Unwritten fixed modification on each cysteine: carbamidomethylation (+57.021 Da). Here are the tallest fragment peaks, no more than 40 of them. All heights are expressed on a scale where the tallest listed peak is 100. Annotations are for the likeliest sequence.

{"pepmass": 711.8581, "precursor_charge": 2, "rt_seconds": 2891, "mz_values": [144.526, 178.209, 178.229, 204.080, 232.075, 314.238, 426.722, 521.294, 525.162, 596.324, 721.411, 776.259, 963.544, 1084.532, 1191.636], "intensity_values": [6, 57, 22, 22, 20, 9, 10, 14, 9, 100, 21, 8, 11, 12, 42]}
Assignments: 521.29: y(5) | 721.41: y(7) | 963.54: y(8) | 1191.64: y(10) | 596.32: y(10)++ | 232.08: b(2) | 204.08: a(2)
Candidate peptides:
1. CAPMK[+114.0429]SISSSLK (confidence 90%)
Mods: a diglycine remnant of ubiquitin on K5; Elemental formula: C58H103N17O20S2; Precursor error: +0.7 ppm; Organism: Homo sapiens; Observed mass: 1421.702 Da; Order not fixed by the main ion series: C1-A2, P3-M4, S6-I7, S8-K12

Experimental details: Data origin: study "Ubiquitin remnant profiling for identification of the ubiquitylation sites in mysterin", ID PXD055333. Material from Homo sapiens was analysed. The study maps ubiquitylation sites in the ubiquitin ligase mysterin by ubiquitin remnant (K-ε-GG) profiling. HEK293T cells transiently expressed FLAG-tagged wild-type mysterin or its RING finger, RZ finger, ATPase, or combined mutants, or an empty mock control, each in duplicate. Sample details: strain: HEK293T; material: cells; genotype: mysterin RING finger mutant (H4014N) overexpression; extract: K-ε-GG ubiquitin remnant peptide enrichment. Digestion was done with trypsin. The peptide ions were fragmented by HCD; the mass spectrometer was Orbitrap Fusion Lumos.